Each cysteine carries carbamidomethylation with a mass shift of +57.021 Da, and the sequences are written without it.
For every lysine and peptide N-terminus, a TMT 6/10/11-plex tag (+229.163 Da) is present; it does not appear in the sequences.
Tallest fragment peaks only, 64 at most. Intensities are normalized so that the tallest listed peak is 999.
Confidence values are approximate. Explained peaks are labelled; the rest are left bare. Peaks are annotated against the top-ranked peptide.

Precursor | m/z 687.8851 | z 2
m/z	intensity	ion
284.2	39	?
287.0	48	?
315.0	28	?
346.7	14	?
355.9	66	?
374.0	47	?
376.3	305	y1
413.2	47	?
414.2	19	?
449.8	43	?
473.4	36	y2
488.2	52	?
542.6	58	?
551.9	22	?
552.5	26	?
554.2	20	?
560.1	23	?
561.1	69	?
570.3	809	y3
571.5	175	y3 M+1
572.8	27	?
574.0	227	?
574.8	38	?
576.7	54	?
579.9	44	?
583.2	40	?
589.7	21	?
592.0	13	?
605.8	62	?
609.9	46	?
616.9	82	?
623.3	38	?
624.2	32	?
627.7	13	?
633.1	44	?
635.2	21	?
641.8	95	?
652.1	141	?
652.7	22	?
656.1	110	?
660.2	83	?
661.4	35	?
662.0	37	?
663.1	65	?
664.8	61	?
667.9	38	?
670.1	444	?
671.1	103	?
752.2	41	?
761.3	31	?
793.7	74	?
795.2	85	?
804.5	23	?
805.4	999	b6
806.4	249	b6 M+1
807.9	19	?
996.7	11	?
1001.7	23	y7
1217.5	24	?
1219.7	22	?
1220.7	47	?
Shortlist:
1) GSTTNDPPK (confidence 0.95)
Mods: only the fixed ones
Formula: C53[13C]8H101N13[15N]2O20
Precursor mass error: +0.0 ppm
Bond coverage: 4 of 8
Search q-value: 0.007
Species: Homo sapiens
Measured neutral mass: 1373.756 Da
Residues whose order the peaks leave open: G1-S2, T3-D6

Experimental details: Origin (species): Homo sapiens. Experimental condition: strain: SH-SY5Y; material: cell lysate; extract: streptavidin enrichment of probe-labelled proteins. Proteins were cut into peptides with trypsin. Instrument: Orbitrap Fusion Lumos (fragmentation by CID). Fragment tolerance: 0.5 m/z.